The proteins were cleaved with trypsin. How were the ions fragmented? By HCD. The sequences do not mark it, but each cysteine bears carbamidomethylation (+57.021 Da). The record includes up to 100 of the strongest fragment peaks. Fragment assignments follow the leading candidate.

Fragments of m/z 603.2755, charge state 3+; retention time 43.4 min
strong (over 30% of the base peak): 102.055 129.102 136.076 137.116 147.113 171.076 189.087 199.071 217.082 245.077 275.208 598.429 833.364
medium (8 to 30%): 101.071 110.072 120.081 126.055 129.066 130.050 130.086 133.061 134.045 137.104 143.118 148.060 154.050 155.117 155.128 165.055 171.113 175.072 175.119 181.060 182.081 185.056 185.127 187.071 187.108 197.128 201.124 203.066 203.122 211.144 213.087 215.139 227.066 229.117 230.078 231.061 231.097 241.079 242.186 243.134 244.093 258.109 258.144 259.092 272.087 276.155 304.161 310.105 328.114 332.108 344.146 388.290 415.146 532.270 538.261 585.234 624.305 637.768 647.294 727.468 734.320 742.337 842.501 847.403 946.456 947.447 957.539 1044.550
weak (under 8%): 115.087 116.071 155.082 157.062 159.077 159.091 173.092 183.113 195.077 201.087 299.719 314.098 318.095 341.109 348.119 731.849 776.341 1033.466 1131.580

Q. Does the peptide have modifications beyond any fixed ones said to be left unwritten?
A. Modifications to report: none.

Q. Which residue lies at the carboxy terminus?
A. K (lysine).

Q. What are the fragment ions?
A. y1 at 147.11 | y2 at 275.21 | y3 at 388.29 | y5 at 598.43 | y5 2+ at 299.72 | y6 at 727.47 | y7 at 842.50 | y8 at 957.54 | y9 at 1044.55 | y10 at 1131.58 | y13 2+ at 731.85 | b2 at 217.08 | y1-H2O at 129.10 | y1-NH3 at 130.09 | b2-H2O at 199.07 | b3-H2O at 328.11 | b4-H2O at 415.15 | a1 at 102.06 | a2 at 189.09 | int SED-H2O at 314.10 | int SDD at 318.10 | int SED at 332.11

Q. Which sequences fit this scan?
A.
  ESESEDSSDDEPLIKK (99%)